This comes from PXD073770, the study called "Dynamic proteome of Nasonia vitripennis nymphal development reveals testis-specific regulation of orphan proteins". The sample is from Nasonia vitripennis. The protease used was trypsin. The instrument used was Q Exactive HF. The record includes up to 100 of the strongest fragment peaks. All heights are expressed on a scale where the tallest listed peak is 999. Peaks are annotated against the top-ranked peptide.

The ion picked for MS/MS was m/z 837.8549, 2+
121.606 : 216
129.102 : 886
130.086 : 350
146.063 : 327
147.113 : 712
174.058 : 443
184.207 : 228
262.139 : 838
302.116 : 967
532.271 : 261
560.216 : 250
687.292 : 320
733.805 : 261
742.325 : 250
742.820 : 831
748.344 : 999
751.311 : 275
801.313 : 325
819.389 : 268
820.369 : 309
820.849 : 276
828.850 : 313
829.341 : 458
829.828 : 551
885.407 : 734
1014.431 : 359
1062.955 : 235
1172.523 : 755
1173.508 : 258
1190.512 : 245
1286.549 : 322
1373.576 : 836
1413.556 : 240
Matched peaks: 147.113 is y1, 262.139 is y2, 532.271 is y5, 748.344 is y7, 885.407 is y8, 1014.431 is y9, 1172.523 is y11, 1286.549 is y12, 1373.576 is y13, 687.292 is y13^2, 174.058 is b1, 302.116 is b2, 560.216 is b5, 1413.556 is b13, 129.102 is y1-H2O, 130.086 is y1-NH3, 742.325 is y14-H2O^2, 742.820 is y14-NH3^2, 146.063 is a1, 828.850 is precursor-H2O^2, 829.341 is precursor-NH3^2
Proposed peptide: (ac)-MQSNGTEHSENGVDK, probability 99%
PTMs: acetylation on the N-terminus
Molecular formula: C65H103N21O29S
Matched intensity: 77%
Bonds covered: 11 of 14
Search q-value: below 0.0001
Protein's organism: Nasonia vitripennis
Observed mass: 1673.695 Da